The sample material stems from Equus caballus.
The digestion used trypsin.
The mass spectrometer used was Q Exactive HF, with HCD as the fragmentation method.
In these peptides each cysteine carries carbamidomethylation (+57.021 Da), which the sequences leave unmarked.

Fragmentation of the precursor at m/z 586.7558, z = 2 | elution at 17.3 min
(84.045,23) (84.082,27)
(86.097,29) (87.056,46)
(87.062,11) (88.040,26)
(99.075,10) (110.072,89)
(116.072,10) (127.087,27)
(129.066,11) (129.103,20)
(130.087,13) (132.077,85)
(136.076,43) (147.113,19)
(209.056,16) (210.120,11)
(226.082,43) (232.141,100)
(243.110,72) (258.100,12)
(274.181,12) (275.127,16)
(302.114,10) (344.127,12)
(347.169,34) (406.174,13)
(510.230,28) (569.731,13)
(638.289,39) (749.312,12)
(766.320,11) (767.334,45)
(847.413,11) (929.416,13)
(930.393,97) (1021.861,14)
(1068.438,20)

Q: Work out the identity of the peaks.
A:
- 232.141: y2
- 347.169: y3
- 510.230: y4
- 638.289: y5
- 767.334: y6
- 930.393: y7
- 243.110: b2
- 406.174: b3
- 226.082: b2-NH3
- 87.056: a1
- 84.045: E-H2O immonium
- 136.076: Y immonium

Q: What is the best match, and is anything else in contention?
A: {"NQYEQYN(+0.98)GR": "very high, 99%"}

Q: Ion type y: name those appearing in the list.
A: y2, y3, y4, y5, y6 and y7.

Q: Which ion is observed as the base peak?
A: mz=232.141; ion=y2; description=the last 2 residues (GR), charge 1+